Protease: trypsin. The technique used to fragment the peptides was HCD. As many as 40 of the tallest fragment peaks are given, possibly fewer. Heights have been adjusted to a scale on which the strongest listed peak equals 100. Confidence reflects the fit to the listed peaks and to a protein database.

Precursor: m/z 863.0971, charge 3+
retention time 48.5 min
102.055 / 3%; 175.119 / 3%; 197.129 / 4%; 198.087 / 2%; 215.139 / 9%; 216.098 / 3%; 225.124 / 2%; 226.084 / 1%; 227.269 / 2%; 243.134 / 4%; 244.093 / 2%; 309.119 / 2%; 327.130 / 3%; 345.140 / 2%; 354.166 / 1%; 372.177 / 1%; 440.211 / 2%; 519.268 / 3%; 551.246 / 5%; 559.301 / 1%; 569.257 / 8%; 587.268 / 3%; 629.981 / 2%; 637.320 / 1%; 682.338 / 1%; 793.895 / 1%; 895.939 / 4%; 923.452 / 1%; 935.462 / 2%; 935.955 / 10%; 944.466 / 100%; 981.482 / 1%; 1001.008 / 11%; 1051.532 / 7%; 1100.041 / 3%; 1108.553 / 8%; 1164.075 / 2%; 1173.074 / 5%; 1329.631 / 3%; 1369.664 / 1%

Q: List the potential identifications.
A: ELENTIPGFTRPNHGYLESWAR [99%]

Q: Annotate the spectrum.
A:
102.055	a1
175.119	y1
198.087	internal NT-H2O
215.139	a2
216.098	internal NT
225.124	b2-H2O
226.084	internal EN-H2O
243.134	b2
244.093	internal EN
327.130	internal ENT-H2O
345.140	internal ENT
354.166	b3-H2O
372.177	b3
519.268	y4
559.301	internal PGFTR
569.257	b5-H2O
587.268	b5
682.338	b6-H2O
793.895	y13 2+
895.939	y15 2+
935.462	y16-H2O 2+
935.955	y16-NH3 2+
944.466	y16 2+
981.482	y8
1001.008	y17 2+
1051.532	y18 2+
1100.041	y19-NH3 2+
1108.553	y19 2+
1164.075	y20-H2O 2+
1173.074	y20 2+
1329.631	y11